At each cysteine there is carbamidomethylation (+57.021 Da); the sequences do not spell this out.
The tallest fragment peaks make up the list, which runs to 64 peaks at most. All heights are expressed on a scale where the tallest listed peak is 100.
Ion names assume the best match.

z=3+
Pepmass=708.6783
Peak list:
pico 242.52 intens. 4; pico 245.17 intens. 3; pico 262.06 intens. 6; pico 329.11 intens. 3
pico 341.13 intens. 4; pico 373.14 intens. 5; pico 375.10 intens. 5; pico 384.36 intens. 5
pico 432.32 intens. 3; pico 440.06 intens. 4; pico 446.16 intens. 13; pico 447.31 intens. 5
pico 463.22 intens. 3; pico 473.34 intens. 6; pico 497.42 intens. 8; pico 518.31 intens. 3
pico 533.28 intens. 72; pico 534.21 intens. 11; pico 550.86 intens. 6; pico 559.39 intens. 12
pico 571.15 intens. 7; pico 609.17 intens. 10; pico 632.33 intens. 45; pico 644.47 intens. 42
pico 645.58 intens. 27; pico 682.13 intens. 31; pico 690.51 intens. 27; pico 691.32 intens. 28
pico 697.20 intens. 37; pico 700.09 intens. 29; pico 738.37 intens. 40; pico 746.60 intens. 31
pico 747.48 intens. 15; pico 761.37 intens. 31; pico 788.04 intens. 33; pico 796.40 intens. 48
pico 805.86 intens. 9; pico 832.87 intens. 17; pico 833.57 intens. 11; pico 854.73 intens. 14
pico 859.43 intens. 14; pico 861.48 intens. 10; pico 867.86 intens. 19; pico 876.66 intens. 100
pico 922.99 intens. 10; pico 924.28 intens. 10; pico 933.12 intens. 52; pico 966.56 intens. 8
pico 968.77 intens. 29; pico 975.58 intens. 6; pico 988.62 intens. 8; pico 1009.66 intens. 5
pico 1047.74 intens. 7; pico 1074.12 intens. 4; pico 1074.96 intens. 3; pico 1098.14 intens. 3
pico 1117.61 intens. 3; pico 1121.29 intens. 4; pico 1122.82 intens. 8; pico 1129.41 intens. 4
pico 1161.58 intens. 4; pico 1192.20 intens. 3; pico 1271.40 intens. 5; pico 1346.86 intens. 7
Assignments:
* 245.17 = y(2)-NH3+
* 262.06 = y(2)+
* 373.14 = b(4)+
* 375.10 = y(3)+
* 446.16 = y(4)+
* 447.31 = y(4)+ M+1
* 533.28 = y(5)+
* 534.21 = y(5)+ M+1
* 632.33 = y(6)+
* 682.13 = b(12)++
* 746.60 = b(13)++
* 761.37 = y(7)+
* 796.40 = b(14)++
* 832.87 = y(14)++
* 867.86 = y(15)-NH3++ or y(15)-H2O++
* 876.66 = y(15)++
* 922.99 = b(17)-H2O++
* 933.12 = y(16)++
* 966.56 = b(18)-H2O++
* 968.77 = y(17)++
* 975.58 = b(18)++
* 1161.58 = b(11)+
Peptide call: TSALSDETKNNW[Oxidation]EVSALSR
Estimated confidence: 0.80
Could also be: something else [0.20]

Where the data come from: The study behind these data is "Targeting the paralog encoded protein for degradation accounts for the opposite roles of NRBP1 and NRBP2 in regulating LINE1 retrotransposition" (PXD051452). The sample is from Homo sapiens. The proteins were cleaved with trypsin. Fragments were measured at unit resolution, so match them within 0.5 m/z.